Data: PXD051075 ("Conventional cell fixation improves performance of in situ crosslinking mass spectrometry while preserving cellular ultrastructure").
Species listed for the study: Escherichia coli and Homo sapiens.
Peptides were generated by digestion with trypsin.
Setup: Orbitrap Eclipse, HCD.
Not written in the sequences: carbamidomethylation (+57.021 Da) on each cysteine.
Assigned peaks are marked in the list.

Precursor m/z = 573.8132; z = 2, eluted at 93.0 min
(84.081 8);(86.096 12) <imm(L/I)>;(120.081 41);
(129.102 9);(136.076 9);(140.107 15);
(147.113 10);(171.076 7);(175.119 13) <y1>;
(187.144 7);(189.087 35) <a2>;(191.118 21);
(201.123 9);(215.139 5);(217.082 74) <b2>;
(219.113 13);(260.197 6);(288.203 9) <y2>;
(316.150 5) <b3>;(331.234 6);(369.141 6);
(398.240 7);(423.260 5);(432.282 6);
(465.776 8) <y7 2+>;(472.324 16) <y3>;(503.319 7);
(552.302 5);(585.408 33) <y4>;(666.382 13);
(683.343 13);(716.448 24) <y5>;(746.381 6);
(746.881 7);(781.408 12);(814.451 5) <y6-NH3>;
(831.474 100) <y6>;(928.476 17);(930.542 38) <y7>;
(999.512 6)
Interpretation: SEVDMLK(prop)IR (90%)
Mods: propionylation on K7
Mass error: +0.4 ppm
Intensity explained: 57%
Bond coverage: 7 of 8
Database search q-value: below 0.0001
Precursor neutral mass: 1145.612 Da
Residues the ladder does not order: S1-E2